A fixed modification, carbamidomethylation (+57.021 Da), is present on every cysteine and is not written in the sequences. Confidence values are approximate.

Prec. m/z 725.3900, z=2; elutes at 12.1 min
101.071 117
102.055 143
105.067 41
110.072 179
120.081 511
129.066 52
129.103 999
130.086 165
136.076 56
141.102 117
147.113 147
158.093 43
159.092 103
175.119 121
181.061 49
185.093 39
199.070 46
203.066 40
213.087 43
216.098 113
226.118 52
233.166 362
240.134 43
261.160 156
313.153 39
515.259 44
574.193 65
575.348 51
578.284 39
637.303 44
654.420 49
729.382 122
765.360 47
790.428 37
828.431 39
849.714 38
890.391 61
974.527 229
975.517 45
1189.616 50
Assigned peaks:
147.113: y_1 +K
575.348: y_5
974.527: y_9
1189.616: y_11 +SQ
261.160: b_2 +LF
129.103: y_1-18
130.086: y_1-17
515.259: b_5-18
233.166: a_2
101.071: imm(Q)
120.081: imm(F)
Leading candidate: LFSQGQDVSNKVK (probable, 90%)
Mods: none; Monoisotopic mass: 1448.7623 Da; Mass error: +2.1 ppm; Species: Homo sapiens; Stretches of unproven order: L1-F2, S3-Q4, G5-V8, S9-V12

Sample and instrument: This sample is of Homo sapiens origin. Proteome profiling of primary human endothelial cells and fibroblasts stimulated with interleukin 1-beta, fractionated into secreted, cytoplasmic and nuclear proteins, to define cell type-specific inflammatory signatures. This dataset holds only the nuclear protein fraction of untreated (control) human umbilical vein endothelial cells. Sample conditions: strain: primary human umbilical vein endothelial cells (HUVEC); material: cells; extract: nuclear protein fraction; treatment: untreated control; method: Q Exactive, data-dependent label-free. The peptides result from digestion with trypsin. For these spectra the fragmentation method was HCD.